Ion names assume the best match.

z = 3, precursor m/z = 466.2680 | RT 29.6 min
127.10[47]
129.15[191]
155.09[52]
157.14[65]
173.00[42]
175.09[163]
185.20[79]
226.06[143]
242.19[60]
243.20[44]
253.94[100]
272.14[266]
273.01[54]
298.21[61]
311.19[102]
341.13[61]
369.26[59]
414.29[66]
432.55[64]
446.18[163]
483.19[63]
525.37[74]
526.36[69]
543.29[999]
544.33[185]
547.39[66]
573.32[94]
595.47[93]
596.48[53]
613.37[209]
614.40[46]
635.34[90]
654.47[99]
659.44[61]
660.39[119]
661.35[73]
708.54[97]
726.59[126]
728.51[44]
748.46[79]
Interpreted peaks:
- 175.09: y1 +R
- 446.18: y4 +GVD
- 543.29: y5 +P
- 613.37: b6
- 726.59: b7 +L
- 654.47: y12-H2O(2+)
- 298.21: b6-H2O(2+)
- 544.33: y5 iso1
- 614.40: b6 iso1
Possible sequences:
1) AKLQTALQPGVDR (99%)
PTMs: none
Chemical formula: C60H105N19O19
Monoisotopic mass: 1395.7834 Da
Mass error: -0.9 ppm
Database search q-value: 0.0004
Measured neutral mass: 1395.782 Da

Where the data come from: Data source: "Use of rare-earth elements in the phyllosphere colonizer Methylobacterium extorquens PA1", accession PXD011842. Species of origin: Methylorubrum extorquens PA1. Recorded for this sample: strain: PA1; material: bacterial cells. enzyme=trypsin. Instrument = Orbitrap Fusion; fragmentation = HCD. Fragment m/z values are accurate only to about 0.5.